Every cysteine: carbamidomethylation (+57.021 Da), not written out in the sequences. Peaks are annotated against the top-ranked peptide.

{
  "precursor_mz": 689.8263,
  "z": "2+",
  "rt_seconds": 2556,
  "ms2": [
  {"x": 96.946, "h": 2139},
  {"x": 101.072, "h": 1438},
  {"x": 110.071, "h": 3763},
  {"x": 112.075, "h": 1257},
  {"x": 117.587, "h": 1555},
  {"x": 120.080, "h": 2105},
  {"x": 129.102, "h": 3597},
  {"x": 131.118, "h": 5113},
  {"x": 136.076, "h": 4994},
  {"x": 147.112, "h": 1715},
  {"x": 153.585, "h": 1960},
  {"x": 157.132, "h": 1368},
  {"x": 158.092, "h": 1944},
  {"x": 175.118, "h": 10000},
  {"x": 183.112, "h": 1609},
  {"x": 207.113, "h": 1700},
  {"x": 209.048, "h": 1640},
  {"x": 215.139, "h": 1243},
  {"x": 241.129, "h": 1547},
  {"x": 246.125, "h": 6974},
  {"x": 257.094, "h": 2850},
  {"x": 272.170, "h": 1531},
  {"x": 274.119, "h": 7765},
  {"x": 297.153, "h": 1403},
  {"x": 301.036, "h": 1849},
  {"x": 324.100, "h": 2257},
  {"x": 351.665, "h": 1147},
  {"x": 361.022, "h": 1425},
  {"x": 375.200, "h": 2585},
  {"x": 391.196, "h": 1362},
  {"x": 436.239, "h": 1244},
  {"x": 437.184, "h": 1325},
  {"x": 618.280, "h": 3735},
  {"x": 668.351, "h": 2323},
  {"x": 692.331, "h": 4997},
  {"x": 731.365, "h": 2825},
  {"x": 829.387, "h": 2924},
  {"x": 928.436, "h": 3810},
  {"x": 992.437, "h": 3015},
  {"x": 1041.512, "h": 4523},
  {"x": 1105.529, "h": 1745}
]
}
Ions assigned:
ion	m/z
y1 +R	175.118
y3 +AE	375.200
y5 +NE	618.280
y6 +I	731.365
y8 +NM[Oxidation]	992.437
y9 +L	1105.529
b2 +IC	274.119
y1-17	158.092
y8-64	928.436
a2	246.125
Proposed peptide: ICLNM[Oxidation]INEAER
How sure: very high
Mods: oxidation on M5
Formula: C55H95N17O20S2
Calculated monoisotopic mass: 1377.6381 Da
Explained intensity: 39%
Backbone bonds with an ion: 6 of 10
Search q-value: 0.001
Organism: Nitrospira moscoviensis
Observed mass: 1377.638 Da
Order not fixed by the main ion series: I1-C2, N4-M5, N7-E8, A9-E10

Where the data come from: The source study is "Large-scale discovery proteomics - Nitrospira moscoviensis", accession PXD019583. Taxon: Nitrospira moscoviensis. Sample details: run type: fraction series; strain: M-1; genome: NZ_CP011801.1; material: cells; medium: NOB mineral salts medium with nitrite; setting: membrane bioreactor, steady state; extract: soluble protein fraction, high pH reversed-phase fractionated; fraction: high pH fraction 3. The peptides come from proteins digested with trypsin. The peptides were measured on Q Exactive.